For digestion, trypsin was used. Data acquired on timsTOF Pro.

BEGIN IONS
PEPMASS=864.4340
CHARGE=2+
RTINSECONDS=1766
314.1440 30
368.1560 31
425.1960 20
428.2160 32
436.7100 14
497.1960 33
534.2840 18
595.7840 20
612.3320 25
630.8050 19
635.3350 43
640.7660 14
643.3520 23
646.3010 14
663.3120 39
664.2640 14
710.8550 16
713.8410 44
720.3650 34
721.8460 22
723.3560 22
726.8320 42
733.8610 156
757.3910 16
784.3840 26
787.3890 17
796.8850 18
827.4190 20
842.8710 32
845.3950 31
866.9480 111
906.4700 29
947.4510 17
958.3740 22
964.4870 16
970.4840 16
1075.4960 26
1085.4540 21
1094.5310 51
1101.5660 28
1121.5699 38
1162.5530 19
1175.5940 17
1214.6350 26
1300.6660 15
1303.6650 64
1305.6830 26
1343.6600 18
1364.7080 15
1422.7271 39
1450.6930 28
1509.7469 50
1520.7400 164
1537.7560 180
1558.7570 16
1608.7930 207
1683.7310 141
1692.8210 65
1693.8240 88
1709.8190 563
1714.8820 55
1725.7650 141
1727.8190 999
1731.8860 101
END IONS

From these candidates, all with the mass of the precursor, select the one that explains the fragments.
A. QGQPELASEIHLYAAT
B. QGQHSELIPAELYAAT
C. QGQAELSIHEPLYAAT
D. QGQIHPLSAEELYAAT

C. Matched ions (b and y): 7 for A, 7 for B, 13 for C and 7 for D.

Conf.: 99%
Explained peaks: 314.14 is b3, 368.16 is b4-NH3, 425.20 is y4, 497.20 is b5-NH3, 595.78 is b11(2+), 635.34 is y6, 733.86 is b13(2+), 827.42 is b8, 947.45 is b9-NH3, 964.49 is b9, 1075.50 is b10-H2O, 1101.57 is y10, 1214.64 is y11, 1303.67 is b12, 1343.66 is y12, 1520.74 is b14-NH3, 1537.76 is b14, 1608.79 is b15